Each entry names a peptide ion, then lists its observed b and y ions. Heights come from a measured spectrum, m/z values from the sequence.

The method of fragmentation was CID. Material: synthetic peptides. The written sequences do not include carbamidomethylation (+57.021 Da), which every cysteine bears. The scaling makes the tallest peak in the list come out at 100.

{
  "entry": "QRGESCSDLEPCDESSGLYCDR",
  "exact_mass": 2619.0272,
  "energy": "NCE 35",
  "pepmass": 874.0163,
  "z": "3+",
  "moz": [450.177, 460.680, 471.231, 517.222, 558.263, 581.743, 613.240, 630.270, 710.285, 718.294, 726.324, 729.785, 767.798, 783.345, 794.306, 832.320, 850.848, 919.352, 920.353, 947.863, 957.409, 1004.405, 1033.437, 1086.452, 1162.479, 1165.952, 1201.479, 1223.465, 1458.562, 1587.605],
  "intensity": [7, 2, 2, 2, 1, 13, 16, 1, 2, 2, 4, 100, 5, 10, 5, 7, 2, 4, 6, 1, 8, 10, 8, 12, 43, 2, 4, 2, 20, 1],
  "label": ["y(3)", "b(8)²⁺", "b(4)", "b(9)²⁺", "b(5)", "b(10)²⁺", "y(4)", "b(11)²⁺", "b(12)²⁺", "b(6)", "y(5)", "y(12)²⁺", "b(13)²⁺", "y(6)", "y(13)²⁺", "b(14)²⁺", "y(14)²⁺", "b(16)²⁺", "b(8)", "b(17)²⁺", "y(8)", "b(18)²⁺", "b(9)", "y(9)", "b(10)", "b(20)²⁺", "y(10)", "b(21)²⁺", "y(12)", "y(13)"]
}

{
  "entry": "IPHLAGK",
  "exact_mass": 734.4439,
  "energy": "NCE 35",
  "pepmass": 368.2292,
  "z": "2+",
  "moz": [147.113, 204.134, 211.144, 263.161, 275.171, 311.687, 348.203, 388.255, 461.287, 525.314, 532.324, 589.346, 622.367],
  "intensity": [1, 2, 9, 100, 4, 62, 3, 5, 1, 21, 4, 2, 21],
  "label": ["y(1)", "y(2)", "b(2)", "y(5)²⁺", "y(3)", "y(6)²⁺", "b(3)", "y(4)", "b(4)", "y(5)", "b(5)", "b(6)", "y(6)"]
}

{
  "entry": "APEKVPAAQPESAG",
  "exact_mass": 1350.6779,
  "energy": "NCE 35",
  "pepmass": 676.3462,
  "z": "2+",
  "moz": [234.108, 298.140, 426.235, 446.748, 460.204, 495.274, 525.303, 559.796, 588.262, 592.301, 603.312, 622.356, 638.830, 640.828, 659.299, 693.393, 730.337, 764.430, 827.389, 892.489, 926.458, 1054.553, 1118.584, 1183.595],
  "intensity": [1, 1, 7, 1, 64, 2, 33, 12, 12, 2, 19, 6, 48, 9, 6, 7, 2, 22, 47, 100, 5, 4, 5, 2],
  "label": ["y(3)", "b(3)", "b(4)", "b(9)²⁺", "y(5)", "b(10)²⁺", "b(5)", "b(11)²⁺", "y(6)", "y(12)²⁺", "b(12)²⁺", "b(6)", "b(13)²⁺", "y(13)²⁺", "y(7)", "b(7)", "y(8)", "b(8)", "y(9)", "b(9)", "y(10)", "y(11)", "b(11)", "y(12)"]
}

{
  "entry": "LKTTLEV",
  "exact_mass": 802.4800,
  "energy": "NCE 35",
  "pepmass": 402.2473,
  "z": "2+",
  "moz": [118.086, 242.186, 247.129, 279.186, 343.234, 345.705, 360.213, 444.282, 461.261, 557.366, 562.308, 686.408, 690.403],
  "intensity": [11, 29, 11, 2, 32, 1, 9, 8, 2, 28, 37, 100, 10],
  "label": ["y(1)", "b(2)", "y(2)", "b(5)²⁺", "b(3)", "y(6)²⁺", "y(3)", "b(4)", "y(4)", "b(5)", "y(5)", "b(6)", "y(6)"]
}

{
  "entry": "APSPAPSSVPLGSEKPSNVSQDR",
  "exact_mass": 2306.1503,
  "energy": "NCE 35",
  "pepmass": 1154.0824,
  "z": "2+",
  "moz": [353.182, 424.219, 505.237, 521.272, 604.305, 608.304, 695.336, 718.348, 757.384, 794.404, 795.412, 805.380, 806.918, 850.434, 852.434, 891.457, 893.950, 902.433, 942.477, 977.995, 1004.541, 1009.513, 1026.521, 1030.528, 1061.563, 1067.027, 1070.037, 1118.564, 1159.570, 1246.602, 1277.637, 1303.624, 1405.732, 1416.708, 1513.760, 1612.829, 1699.861, 1703.860, 1802.928, 1883.946, 1954.983],
  "intensity": [4, 2, 5, 4, 2, 4, 2, 4, 6, 17, 4, 3, 2, 2, 2, 2, 2, 53, 31, 3, 4, 2, 61, 20, 3, 2, 46, 6, 3, 6, 4, 15, 16, 2, 100, 5, 2, 2, 3, 10, 3],
  "label": ["b(4)", "b(5)", "y(4)", "b(6)", "y(5)", "b(7)", "b(8)", "y(6)", "y(14)²⁺", "b(9)", "b(17)²⁺", "y(7)", "y(15)²⁺", "y(16)²⁺", "b(18)²⁺", "b(10)", "y(17)²⁺", "y(8)", "y(18)²⁺", "y(19)²⁺", "b(11)", "b(21)²⁺", "y(20)²⁺", "y(9)", "b(12)", "b(22)²⁺", "y(21)²⁺", "y(22)²⁺", "y(10)", "y(11)", "b(14)", "y(12)", "b(15)", "y(13)", "y(14)", "y(15)", "y(16)", "b(18)", "b(19)", "y(18)", "y(19)"]
}

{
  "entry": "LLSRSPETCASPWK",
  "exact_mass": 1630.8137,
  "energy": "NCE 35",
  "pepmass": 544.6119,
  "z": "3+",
  "moz": [227.175, 374.676, 392.222, 425.200, 430.245, 442.745, 517.277, 522.761, 557.341, 558.279, 588.314, 601.795, 659.814, 703.330, 743.361, 748.345, 759.872, 783.436, 849.392, 884.484],
  "intensity": [7, 3, 3, 6, 3, 4, 6, 4, 2, 3, 7, 2, 2, 100, 2, 5, 10, 4, 4, 2],
  "label": ["b(2)", "y(6)²⁺", "b(7)²⁺", "y(7)²⁺", "y(3)", "b(8)²⁺", "y(4)", "b(9)²⁺", "b(5)", "b(10)²⁺", "y(5)", "b(11)²⁺", "y(11)²⁺", "y(12)²⁺", "b(13)²⁺", "y(6)", "y(13)²⁺", "b(7)", "y(7)", "b(8)"]
}

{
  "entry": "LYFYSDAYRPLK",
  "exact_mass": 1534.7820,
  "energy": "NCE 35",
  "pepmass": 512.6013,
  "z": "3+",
  "moz": [277.155, 374.229, 424.223, 475.259, 556.790, 630.325, 711.856],
  "intensity": [19, 1, 2, 3, 14, 100, 21],
  "label": ["b(2)", "y(6)²⁺", "b(3)", "y(8)²⁺", "y(9)²⁺", "y(10)²⁺", "y(11)²⁺"]
}

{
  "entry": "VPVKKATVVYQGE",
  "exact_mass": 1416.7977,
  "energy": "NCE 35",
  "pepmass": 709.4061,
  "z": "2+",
  "moz": [296.197, 312.216, 333.140, 362.739, 412.274, 424.292, 461.808, 496.204, 497.764, 543.340, 552.387, 561.811, 595.272, 607.369, 611.346, 623.424, 635.880, 659.872, 694.341, 724.472, 795.388, 823.540, 866.425, 922.608, 994.520, 1085.672, 1122.615, 1213.730, 1221.684],
  "intensity": [5, 5, 14, 3, 2, 10, 7, 35, 2, 10, 15, 7, 75, 96, 6, 16, 32, 58, 9, 13, 10, 75, 6, 100, 17, 42, 14, 2, 8],
  "label": ["b(3)", "b(6)²⁺", "y(3)", "b(7)²⁺", "b(8)²⁺", "b(4)", "b(9)²⁺", "y(4)", "y(9)²⁺", "b(10)²⁺", "b(5)", "y(10)²⁺", "y(5)", "b(11)²⁺", "y(11)²⁺", "b(6)", "b(12)²⁺", "y(12)²⁺", "y(6)", "b(7)", "y(7)", "b(8)", "y(8)", "b(9)", "y(9)", "b(10)", "y(10)", "b(11)", "y(11)"]
}

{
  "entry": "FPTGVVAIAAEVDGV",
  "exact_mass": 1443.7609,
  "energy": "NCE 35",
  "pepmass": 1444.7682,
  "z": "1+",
  "moz": [502.266, 601.334, 672.372, 773.404, 785.456, 844.441, 856.493, 927.530, 943.509, 1042.578, 1056.572, 1155.641, 1270.668, 1297.700, 1327.689],
  "intensity": [5, 10, 15, 9, 59, 9, 27, 33, 8, 10, 75, 70, 100, 6, 30],
  "label": ["b(5)", "b(6)", "b(7)", "y(8)", "b(8)", "y(9)", "b(9)", "b(10)", "y(10)", "y(11)", "b(11)", "b(12)", "b(13)", "y(14)", "b(14)"]
}

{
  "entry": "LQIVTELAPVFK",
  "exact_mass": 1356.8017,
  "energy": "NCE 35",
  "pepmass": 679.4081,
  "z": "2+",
  "moz": [242.150, 294.181, 355.234, 454.302, 490.302, 555.350, 558.837, 561.340, 622.866, 684.393, 797.477, 803.466, 868.514, 904.514, 1003.582, 1064.635, 1116.666, 1211.703],
  "intensity": [17, 4, 16, 11, 100, 5, 2, 37, 4, 3, 18, 15, 63, 46, 37, 3, 41, 3],
  "label": ["b(2)", "y(2)", "b(3)", "b(4)", "y(4)", "b(5)", "y(10)²⁺", "y(5)", "y(11)²⁺", "b(6)", "b(7)", "y(7)", "b(8)", "y(8)", "y(9)", "b(10)", "y(10)", "b(11)"]
}

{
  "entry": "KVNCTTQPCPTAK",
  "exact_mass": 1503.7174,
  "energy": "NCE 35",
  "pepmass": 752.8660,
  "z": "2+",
  "moz": [319.198, 342.214, 416.250, 416.703, 502.244, 576.281, 582.263, 593.771, 603.292, 639.284, 644.295, 673.334, 679.813, 688.818, 704.340, 801.392, 832.398, 902.440, 929.451, 1003.488, 1089.482, 1163.518, 1186.534, 1277.561, 1287.582, 1358.619, 1376.630],
  "intensity": [5, 6, 36, 5, 2, 8, 3, 5, 8, 11, 9, 100, 11, 17, 25, 9, 55, 30, 3, 27, 28, 11, 3, 30, 8, 22, 16],
  "label": ["y(3)", "b(3)", "y(4)", "b(7)²⁺", "b(4)", "y(5)", "y(10)²⁺", "b(10)²⁺", "b(5)", "y(11)²⁺", "b(11)²⁺", "y(6)", "b(12)²⁺", "y(12)²⁺", "b(6)", "y(7)", "b(7)", "y(8)", "b(8)", "y(9)", "b(9)", "y(10)", "b(10)", "y(11)", "b(11)", "b(12)", "y(12)"]
}

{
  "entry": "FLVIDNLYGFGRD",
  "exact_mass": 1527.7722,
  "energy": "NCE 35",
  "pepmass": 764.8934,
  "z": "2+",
  "moz": [261.160, 290.146, 347.167, 360.228, 473.312, 494.236, 551.257, 585.283, 588.339, 634.817, 691.359, 698.375, 702.382, 714.321, 815.466, 827.405, 941.448, 978.529, 1035.551, 1056.474, 1169.559, 1182.619, 1239.641, 1268.627],
  "intensity": [23, 4, 31, 27, 10, 23, 100, 4, 14, 29, 2, 84, 9, 75, 18, 15, 33, 26, 10, 63, 67, 25, 4, 30],
  "label": ["b(2)", "y(2)", "y(3)", "b(3)", "b(4)", "y(4)", "y(5)", "y(10)²⁺", "b(5)", "y(11)²⁺", "y(12)²⁺", "b(12)²⁺", "b(6)", "y(6)", "b(7)", "y(7)", "y(8)", "b(8)", "b(9)", "y(9)", "y(10)", "b(10)", "b(11)", "y(11)"]
}

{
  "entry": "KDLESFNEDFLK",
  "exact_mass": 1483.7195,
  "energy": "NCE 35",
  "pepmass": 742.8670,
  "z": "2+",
  "moz": [244.129, 260.197, 357.213, 407.265, 486.256, 522.292, 539.738, 573.288, 651.335, 669.814, 720.356, 765.378, 834.399, 912.446, 963.442, 999.478, 1078.469, 1128.521, 1225.537, 1241.605, 1338.621, 1356.632],
  "intensity": [11, 7, 6, 46, 12, 29, 3, 5, 10, 2, 13, 25, 4, 29, 16, 100, 69, 35, 27, 46, 46, 82],
  "label": ["b(2)", "y(2)", "b(3)", "y(3)", "b(4)", "y(4)", "b(9)²⁺", "b(5)", "y(5)", "b(11)²⁺", "b(6)", "y(6)", "b(7)", "y(7)", "b(8)", "y(8)", "b(9)", "y(9)", "b(10)", "y(10)", "b(11)", "y(11)"]
}